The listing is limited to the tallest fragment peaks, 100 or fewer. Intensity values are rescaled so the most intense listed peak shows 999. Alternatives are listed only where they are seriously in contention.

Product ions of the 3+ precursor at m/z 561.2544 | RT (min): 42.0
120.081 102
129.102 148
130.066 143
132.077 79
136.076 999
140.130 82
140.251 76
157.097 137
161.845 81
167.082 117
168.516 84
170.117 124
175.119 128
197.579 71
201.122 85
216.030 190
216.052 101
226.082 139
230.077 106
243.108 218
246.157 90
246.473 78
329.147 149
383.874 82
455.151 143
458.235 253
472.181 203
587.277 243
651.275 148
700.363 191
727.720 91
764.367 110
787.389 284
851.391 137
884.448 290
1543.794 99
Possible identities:
  NQNDVYPSLEEM[Oxidation]AR | 0.99
Modified residues: oxidation on M12
Precursor error: +0.0 ppm
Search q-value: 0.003
Neutral mass: 1680.741 Da
Assignments: 175.12 y1 | 246.16 y2 | 651.28 y5 | 764.37 y6 | 851.39 y7 | 243.11 b2 | 472.18 b4 | 458.24 y4-CH4SO | 587.28 y5-CH4SO | 700.36 y6-CH4SO | 787.39 y7-CH4SO | 884.45 y8-CH4SO | 226.08 b2-NH3 | 455.15 b4-NH3 | 329.15 int. NDV | 136.08 imm Y

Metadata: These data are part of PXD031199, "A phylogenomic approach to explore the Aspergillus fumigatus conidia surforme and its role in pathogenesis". Sample details: material: conidial surface peptides (trypsin shaving); medium: potato dextrose agar. The digestion used trypsin. Data were collected on Q Exactive HF.